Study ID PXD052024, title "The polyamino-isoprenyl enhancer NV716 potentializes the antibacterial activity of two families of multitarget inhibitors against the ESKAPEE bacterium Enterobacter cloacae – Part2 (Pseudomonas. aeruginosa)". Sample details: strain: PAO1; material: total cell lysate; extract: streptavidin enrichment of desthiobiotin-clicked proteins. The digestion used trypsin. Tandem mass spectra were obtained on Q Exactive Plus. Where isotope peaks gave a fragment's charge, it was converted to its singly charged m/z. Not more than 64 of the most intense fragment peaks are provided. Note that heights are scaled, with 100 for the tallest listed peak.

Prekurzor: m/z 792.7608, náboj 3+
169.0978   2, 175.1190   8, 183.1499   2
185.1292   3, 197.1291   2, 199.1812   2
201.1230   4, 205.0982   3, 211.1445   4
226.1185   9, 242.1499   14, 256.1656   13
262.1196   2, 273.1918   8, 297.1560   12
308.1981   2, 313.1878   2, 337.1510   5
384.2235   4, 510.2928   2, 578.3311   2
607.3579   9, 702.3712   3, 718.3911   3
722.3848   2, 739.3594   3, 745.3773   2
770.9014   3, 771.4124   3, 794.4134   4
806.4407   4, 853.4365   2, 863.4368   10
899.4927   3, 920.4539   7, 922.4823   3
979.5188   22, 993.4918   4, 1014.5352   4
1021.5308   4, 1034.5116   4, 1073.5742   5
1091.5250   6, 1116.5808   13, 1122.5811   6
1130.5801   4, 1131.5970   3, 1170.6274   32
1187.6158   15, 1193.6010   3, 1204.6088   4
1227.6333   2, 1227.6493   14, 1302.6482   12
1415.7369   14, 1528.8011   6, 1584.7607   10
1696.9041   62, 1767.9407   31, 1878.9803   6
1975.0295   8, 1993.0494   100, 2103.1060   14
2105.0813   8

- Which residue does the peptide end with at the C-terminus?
  Arginine, i.e. R.

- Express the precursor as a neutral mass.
  2375.261 Da = 3 × (m/z − 1.00728).

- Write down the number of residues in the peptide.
  A total of 23 residues.

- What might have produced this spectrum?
  1) AALQPQAPALLDAHGSLDFATLR | 99%

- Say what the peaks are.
  169.10 int AP, 175.12 y1+, 185.13 int AL, 201.12 int SL, 226.12 int QP, 242.15 int LQ, 256.17 b3+, 297.16 int PQA, 313.19 int ALQ, 384.22 b4+, 510.29 int PALLD, 578.33 int PQAPAL, 607.36 y5+, 722.38 y6+, 771.41 b16++, 979.52 y9+, 1116.58 y10+, 1187.62 y11+, 1302.65 y12+, 1415.74 y13+, 1528.80 y14+, 1696.90 y16+, 1767.94 y17+, 1878.98 y18-NH3+, 1975.03 y19-H2O+, 1993.05 y19+, 2103.11 y20-H2O+

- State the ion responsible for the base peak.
  The peak at m/z 1993.0494 is assigned to y19+, which represents the last 19 residues (PQAPALLDAHGSLDFATLR), charge 1+.

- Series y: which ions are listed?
  y1, y5, y6, y9, y10, y11, y12, y13, y14, y16, y17 and y19.